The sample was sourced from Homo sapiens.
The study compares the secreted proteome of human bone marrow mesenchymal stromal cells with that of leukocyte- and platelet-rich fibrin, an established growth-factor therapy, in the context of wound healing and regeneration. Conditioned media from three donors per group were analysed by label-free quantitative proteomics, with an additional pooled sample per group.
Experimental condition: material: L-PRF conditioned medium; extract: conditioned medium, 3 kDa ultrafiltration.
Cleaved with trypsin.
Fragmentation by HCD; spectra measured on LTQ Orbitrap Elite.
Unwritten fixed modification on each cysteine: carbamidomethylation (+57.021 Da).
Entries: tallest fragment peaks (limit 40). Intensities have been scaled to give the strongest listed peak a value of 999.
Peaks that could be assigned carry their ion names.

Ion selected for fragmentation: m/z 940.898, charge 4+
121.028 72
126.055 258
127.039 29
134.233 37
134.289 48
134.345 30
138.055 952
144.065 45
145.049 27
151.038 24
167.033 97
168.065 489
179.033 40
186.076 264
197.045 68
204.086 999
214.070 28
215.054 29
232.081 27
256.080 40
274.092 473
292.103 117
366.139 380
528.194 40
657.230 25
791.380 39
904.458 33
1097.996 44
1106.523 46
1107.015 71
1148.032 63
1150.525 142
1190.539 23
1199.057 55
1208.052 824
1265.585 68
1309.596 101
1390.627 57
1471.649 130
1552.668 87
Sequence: unknown